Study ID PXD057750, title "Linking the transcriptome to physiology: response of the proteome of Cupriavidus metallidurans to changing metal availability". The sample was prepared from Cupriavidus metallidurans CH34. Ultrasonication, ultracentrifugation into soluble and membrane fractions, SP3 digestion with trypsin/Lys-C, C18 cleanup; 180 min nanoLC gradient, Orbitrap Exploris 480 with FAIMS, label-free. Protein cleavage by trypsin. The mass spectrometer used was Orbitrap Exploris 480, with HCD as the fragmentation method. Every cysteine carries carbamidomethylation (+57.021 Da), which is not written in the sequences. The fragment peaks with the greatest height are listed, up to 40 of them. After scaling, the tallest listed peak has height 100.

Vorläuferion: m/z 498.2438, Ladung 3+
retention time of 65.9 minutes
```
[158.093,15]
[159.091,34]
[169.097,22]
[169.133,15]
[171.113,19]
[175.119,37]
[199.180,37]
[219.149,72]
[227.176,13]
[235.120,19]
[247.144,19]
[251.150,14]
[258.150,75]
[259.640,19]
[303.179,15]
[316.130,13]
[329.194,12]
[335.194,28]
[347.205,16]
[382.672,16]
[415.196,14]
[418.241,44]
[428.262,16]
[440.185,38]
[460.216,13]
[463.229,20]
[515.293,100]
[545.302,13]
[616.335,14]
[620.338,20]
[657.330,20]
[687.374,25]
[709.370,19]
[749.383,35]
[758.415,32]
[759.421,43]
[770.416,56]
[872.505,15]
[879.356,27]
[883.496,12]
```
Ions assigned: 175.12: y1 +R, 347.21: y3 +AT, 418.24: y4 +A, 515.29: y5 +P, 258.15: y5 2+, 463.23: b4, 382.67: b6 2+ +WD, 879.36: b7 +D, 440.19: b7 2+, 158.09: y1-NH3, 329.19: y3-H2O, 159.09: W immonium
Best candidate: PDLHWDDVPAATR
Probability correct: 99%
Not ruled out: none in contention
Formula: C66H97N19O21 | Neutral mass: 1491.710 Da | Residues the ladder does not order: P1-H4, W5-D6, A11-T12